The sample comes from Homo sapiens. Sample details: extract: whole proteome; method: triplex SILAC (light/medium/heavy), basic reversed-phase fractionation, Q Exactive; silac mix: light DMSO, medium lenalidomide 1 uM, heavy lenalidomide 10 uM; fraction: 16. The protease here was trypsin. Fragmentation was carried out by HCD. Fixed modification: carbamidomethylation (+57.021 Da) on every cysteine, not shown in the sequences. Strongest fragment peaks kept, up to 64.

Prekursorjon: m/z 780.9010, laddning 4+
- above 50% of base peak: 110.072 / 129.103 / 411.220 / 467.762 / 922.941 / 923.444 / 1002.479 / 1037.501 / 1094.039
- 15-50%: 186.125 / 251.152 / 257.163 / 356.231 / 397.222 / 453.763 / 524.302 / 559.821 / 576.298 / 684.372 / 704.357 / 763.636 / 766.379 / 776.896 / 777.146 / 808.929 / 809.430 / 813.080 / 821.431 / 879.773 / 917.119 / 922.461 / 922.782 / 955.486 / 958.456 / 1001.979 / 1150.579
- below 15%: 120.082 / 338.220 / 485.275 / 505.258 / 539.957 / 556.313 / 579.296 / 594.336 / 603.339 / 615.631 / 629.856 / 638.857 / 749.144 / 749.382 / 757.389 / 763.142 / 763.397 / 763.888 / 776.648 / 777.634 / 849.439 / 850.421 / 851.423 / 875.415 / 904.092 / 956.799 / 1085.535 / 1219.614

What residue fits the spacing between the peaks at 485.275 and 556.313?
Observed difference: 71.038. Matching residue: alanine (A). Residue mass: 71.037.

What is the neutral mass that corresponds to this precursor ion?
3119.575 Da; that is (m/z − 1.00728) times 4.

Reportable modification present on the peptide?
None.

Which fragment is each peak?
505.258  y_4
576.298  y_5 +A
704.357  y_6 +Q
851.423  y_7 +F
766.379  y_12²⁺
922.941  y_15²⁺ +PTD
615.631  y_15³⁺
958.456  y_16²⁺ +A
1001.979  y_17²⁺ +S
1037.501  y_18²⁺ +A
1094.039  y_19²⁺ +L
1150.579  y_20²⁺ +I
813.080  y_21³⁺ +H
922.461  y_24³⁺ +EAQ
955.486  y_25³⁺ +V
763.142  y_27⁴⁺ +GK
257.163  b_3 +AGK
356.231  b_4 +V
485.275  b_5 +E
556.313  b_6 +A
684.372  b_7 +Q
821.431  b_8 +H
411.220  b_8²⁺
467.762  b_9²⁺ +I
524.302  b_10²⁺ +L
559.821  b_11²⁺ +A
603.339  b_12²⁺ +S
638.857  b_13²⁺ +A
757.389  b_21³⁺
1085.535  y_19-NH3²⁺
338.220  b_4-H2O
594.336  b_12-H2O²⁺
629.856  b_13-H2O²⁺
776.648  precursor-NH3⁴⁺
186.125  int(GK)
251.152  int(HI)
110.072  H immonium
120.082  F immonium
763.397  y_27⁴⁺ 13C
776.896  precursor-NH3⁴⁺ 13C
777.146  precursor-NH3⁴⁺ 13C2
923.444  y_15²⁺ 13C
1002.479  y_17²⁺ 13C

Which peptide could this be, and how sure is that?
#1 AGKVEAQHILASAPTDRNLCHFQALGCR (very high)